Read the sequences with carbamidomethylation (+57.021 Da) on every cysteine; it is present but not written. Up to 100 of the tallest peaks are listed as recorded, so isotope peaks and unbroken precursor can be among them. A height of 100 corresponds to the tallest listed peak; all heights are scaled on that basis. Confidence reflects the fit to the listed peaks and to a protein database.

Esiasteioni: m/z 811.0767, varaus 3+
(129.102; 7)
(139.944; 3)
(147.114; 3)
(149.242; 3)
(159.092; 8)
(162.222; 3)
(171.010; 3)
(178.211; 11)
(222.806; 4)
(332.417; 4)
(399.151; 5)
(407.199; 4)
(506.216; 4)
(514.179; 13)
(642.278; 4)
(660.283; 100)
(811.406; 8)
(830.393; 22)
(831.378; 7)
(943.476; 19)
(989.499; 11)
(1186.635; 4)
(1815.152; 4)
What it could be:
#1 KQPTPPPDQWAEILGIPGEDDK (prob. 90%)
Mods: none; Formula: C109H167N27O36; Precursor error: +0.6 ppm; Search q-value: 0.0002; Protein: Transcription elongation regulator 1 isoform X4 (LOC113507925, A0A7E5X1Y2); Protein's organism: Trichoplusia ni; Measured neutral mass: 2430.208 Da; Stretches of unproven order: K1-Q9, W10-I13, G15-I16, P17-G18, E19-D21
Ion assignments: y1-H2O (129.102), y1 (147.114), imm(W) (159.092), internal-PGED (399.151), y4 (506.216), internal-PGEDD (514.179), y6-H2O (642.278), y6 (660.283), y8 (830.393), y9 (943.476), b9 (989.499)

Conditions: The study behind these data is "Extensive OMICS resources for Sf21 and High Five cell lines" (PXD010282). Species listed for the study: Spodoptera frugiperda and Trichoplusia ni. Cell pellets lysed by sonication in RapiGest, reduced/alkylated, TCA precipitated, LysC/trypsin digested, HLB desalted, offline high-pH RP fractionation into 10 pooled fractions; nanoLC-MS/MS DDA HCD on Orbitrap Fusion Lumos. Conditions of this sample: strain: High Five; material: cells; extract: tryptic peptides, high pH reversed-phase prefractionated; method: MaxQuant Andromeda peak list, HCD FTMS. Digestion was done with trypsin. Fragment m/z values are singly charged equivalents where a charge could be assigned, and as recorded otherwise.